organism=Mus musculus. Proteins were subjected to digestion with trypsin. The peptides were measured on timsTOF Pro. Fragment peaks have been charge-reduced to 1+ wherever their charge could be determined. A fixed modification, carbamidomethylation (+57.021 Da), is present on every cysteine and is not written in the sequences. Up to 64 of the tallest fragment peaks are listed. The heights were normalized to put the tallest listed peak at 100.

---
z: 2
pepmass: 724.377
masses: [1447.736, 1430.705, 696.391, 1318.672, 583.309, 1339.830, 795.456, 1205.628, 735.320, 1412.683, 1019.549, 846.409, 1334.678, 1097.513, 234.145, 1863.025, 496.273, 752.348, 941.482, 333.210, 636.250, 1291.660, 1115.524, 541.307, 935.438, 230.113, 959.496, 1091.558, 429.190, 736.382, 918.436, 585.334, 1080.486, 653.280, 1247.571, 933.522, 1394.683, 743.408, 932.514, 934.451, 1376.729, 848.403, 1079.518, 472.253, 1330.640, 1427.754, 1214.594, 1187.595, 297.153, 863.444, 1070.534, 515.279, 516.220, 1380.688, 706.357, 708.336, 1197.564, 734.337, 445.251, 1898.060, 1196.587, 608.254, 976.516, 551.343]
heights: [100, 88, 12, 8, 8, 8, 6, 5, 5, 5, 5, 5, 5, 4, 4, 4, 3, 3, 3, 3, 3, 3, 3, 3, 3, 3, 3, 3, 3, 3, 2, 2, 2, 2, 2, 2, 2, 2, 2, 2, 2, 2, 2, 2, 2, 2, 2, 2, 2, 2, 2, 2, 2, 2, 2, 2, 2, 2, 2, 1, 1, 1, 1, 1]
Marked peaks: 234.15 y2, 333.21 y3, 496.27 y4, 583.31 y5, 696.39 y6, 795.46 y7, 932.51 y8, 1019.55 y9, 1205.63 y10, 429.19 b3, 516.22 b4, 653.28 b5, 752.35 b6, 1115.52 b9, 1214.59 b10, 636.25 b5-17, 734.34 b6-18, 735.32 b6-17, 848.40 b7-17, 934.45 b8-18, 935.44 b8-17, 1097.51 b9-18, 1196.59 b10-18, 1197.56 b10-17, 1447.74 precursor, 933.52 y8 isotope
Likeliest peptide: QNWSHVLSYVSK (prob. 90%)
Formula: C66H98N18O19
Calculated monoisotopic mass: 1446.7256 Da
Matched intensity: 50%
From protein: COP9 signalosome complex subunit 1 (Gps1, Q99LD4)
Protein positions: 193-204
Measured neutral mass: 1446.739 Da